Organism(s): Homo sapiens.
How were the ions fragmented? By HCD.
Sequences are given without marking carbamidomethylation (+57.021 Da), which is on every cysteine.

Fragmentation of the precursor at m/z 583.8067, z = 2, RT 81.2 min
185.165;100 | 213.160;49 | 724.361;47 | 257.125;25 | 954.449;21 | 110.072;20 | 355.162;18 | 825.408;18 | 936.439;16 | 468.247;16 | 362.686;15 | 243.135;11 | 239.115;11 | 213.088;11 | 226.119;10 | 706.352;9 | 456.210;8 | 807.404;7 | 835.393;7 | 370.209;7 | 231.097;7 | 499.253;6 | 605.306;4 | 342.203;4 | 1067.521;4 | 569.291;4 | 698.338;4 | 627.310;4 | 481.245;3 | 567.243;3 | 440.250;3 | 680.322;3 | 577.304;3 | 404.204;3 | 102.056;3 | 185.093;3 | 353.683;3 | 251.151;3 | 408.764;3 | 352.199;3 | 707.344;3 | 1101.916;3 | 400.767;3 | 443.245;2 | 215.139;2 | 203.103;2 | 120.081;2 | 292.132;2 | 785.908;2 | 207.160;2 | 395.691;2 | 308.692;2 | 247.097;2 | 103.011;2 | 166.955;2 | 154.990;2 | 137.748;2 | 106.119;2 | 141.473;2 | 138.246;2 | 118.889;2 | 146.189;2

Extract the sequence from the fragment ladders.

Taking the precursor at m/z 583.8067 with its charge of 2+, we get a neutral mass of 1165.599 Da.

y series, read from the C-terminus, starting from water plus a proton (19.018):
y2 257.125: +238.107 = a gap consistent with H + T
y3 370.209: +113.084 = L/I
y4 499.253: +129.044 = E
y5 627.310: +128.057 = Q
y6 724.361: +97.051 = P
y7 825.408: +101.047 = T
y8 954.449: +129.041 = E
y9 1067.521: +113.072 = L/I
Step from the final y ion to the whole peptide (MH+): 99.09 = V

b ions, from the N-terminus, starting at a proton (1.007):
b2 213.160: +212.153 = a gap consistent with L/I + V
b3 342.203: +129.043 = E
b4 443.245: +101.042 = T

Reading, N- to C-terminus: VLETPQEL(238.107 Da) (unresolved stretches are given as masses). Read L as L or I.

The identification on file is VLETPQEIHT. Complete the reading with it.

HT accounts for the 238.107 gap (calc. 238.107).
Peptide mass: 1165.598 Da (calculated).

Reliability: 99%
Identified fragments: 102.06 [y1-H2O] | 110.07 [immonium H] | 185.17 [a2] | 203.10 [internal ET-CO] | 213.09 [internal ET-H2O] | 213.16 [b2] | 215.14 [internal LE-CO] | 226.12 [internal PQ] | 231.10 [internal ET] | 239.12 [y2-H2O] | 243.14 [internal LE] | 251.15 [internal IH] | 257.13 [y2] | 342.20 [b3] | 352.20 [y3-H2O] | 353.68 [y6-H2O++] | 355.16 [internal PQE] | 362.69 [y6++] | 370.21 [y3] | 404.20 [y7-H2O++] | 443.25 [b4] | 456.21 [internal ETPQ] | 468.25 [internal PQEI] | 481.25 [y4-H2O] | 499.25 [y4] | 605.31 [internal PQEIH] | 627.31 [y5] | 706.35 [y6-H2O] | 707.34 [y6-NH3] | 724.36 [y6] | 807.40 [y7-H2O] | 825.41 [y7] | 936.44 [y8-H2O] | 954.45 [y8] | 1067.52 [y9]